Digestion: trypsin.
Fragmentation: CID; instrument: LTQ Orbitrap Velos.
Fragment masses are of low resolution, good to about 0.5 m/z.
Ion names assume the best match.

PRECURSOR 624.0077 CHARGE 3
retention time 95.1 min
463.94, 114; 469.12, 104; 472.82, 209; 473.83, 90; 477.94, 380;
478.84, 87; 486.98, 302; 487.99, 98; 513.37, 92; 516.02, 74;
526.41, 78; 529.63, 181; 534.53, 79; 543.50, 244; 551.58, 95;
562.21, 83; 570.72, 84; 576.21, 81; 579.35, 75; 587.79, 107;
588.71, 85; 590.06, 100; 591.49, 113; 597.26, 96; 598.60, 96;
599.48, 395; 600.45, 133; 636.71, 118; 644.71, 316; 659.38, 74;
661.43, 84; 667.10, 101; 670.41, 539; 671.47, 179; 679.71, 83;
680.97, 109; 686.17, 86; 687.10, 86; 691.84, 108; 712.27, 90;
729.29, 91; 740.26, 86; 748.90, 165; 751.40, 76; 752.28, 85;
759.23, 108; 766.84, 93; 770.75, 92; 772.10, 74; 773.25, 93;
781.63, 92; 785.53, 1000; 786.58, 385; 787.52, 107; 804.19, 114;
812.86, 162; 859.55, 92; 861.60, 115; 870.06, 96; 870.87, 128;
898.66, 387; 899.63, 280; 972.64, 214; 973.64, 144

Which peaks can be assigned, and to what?
599.48 = y5, 670.41 = y6 +A, 785.53 = y7 +D, 898.66 = y8 +L, 812.86 = y14++, 870.06 = y15++ +D, 859.55 = b7, 972.64 = b8 +L, 486.98 = b8++, 543.50 = b9++ +L, 636.71 = b11++ +DA, 477.94 = b8-H2O++, 534.53 = b9-H2O++, 600.45 = y5 isotope, 671.47 = y6 isotope, 786.58 = y7 isotope, 899.63 = y8 isotope, 973.64 = b8 isotope

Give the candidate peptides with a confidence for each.
MDQLRQSLLDAPIIEK 99%